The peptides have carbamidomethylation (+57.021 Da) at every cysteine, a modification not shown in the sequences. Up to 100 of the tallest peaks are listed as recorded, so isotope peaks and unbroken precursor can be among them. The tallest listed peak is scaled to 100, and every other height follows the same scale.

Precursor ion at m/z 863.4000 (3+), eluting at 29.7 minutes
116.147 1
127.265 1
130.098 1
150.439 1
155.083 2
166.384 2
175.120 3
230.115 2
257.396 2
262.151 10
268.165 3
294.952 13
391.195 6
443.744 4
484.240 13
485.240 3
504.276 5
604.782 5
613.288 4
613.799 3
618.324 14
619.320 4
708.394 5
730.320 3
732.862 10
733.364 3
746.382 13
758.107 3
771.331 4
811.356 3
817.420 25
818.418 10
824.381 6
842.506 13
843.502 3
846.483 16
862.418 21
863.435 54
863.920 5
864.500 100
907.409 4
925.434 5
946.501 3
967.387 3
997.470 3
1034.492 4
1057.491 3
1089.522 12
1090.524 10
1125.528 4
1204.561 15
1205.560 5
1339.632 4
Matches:
#1 PGISEPDGATAQTSADGSQAQNLESR at M+1 (leaning, 70%)
#2 PGISEPDGATAQ(deam)TSADGSQAQNLESR (doubtful, 20%)
From protein: Melanoma-associated antigen D1 (MAGED1, Q9Y5V3); Species: Homo sapiens; Observed mass: 2587.178 Da (M+1 peak)
Ion assignments under the best match: 175.120 -> y1 | 262.151 -> y2 | 391.195 -> y3 | 504.276 -> y4 | 618.324 -> y5 | 746.382 -> y6 | 817.420 -> y7 | 1089.522 -> y10 | 1204.561 -> y11 | 155.083 -> b2 | 268.165 -> b3 | 484.240 -> b5 | 824.381 -> b9 | 925.434 -> b10 | 907.409 -> b10-H2O | 230.115 -> int(QT) | 485.240 -> int(QNLE) | 818.418 -> y7 M+1 | 1090.524 -> y10 M+1 | 1205.560 -> y11 M+1

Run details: The sample material stems from Homo sapiens. The spectra were recorded with HCD fragmentation.